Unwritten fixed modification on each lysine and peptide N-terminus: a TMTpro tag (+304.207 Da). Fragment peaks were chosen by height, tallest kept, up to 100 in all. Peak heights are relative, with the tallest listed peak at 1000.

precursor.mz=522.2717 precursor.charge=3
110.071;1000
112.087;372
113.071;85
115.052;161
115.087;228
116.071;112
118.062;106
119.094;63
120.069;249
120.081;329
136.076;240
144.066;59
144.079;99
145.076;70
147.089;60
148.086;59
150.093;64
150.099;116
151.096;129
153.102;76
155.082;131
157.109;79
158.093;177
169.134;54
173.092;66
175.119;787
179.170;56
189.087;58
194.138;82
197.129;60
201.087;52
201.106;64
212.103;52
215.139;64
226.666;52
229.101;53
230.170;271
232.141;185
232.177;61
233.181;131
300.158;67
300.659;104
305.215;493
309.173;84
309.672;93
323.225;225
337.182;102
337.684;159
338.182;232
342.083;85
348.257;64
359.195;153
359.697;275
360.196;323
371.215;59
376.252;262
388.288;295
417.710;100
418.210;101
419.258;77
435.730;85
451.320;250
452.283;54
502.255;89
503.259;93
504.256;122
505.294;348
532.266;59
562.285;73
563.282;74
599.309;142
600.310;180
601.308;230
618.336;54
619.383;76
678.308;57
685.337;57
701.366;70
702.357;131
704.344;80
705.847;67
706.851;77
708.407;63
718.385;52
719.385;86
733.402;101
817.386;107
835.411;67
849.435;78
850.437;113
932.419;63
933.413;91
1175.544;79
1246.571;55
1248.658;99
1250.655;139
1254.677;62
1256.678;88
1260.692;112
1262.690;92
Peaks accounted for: y_1 +R at 175.12, y_2 +G at 232.14, y_6(2+) at 359.20, b_1 +A at 376.25, b_2 +E at 505.29, b_4 +LD at 733.40, y_1-18 at 157.11, y_1-17 at 158.09, y_3-17 at 371.22, y_4-17 at 502.26, y_5-17 at 599.31, y_5-17(2+) at 300.16, a_1 at 348.26, imm. R-17 at 112.09, intact tag at 305.22
Suggested sequence: AELDDTPMRGR, 0.99
PTMs: only the fixed ones
Formula: C58[13C]7H110N18[15N]2O22S
Explained intensity: 25%
Bonds covered: 6 of 10
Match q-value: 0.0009
Source protein: Splicing factor, proline- and glutamine-rich (SFPQ, P23246)
Species: Homo sapiens
Neutral mass: 1563.793 Da

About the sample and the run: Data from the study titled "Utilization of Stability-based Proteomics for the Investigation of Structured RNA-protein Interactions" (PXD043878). Sample origin: Homo sapiens. The sample: strain: LNCaP; material: nuclear lysate. The proteins were cleaved with trypsin. Instrument: Orbitrap Exploris 480; fragmentation: HCD.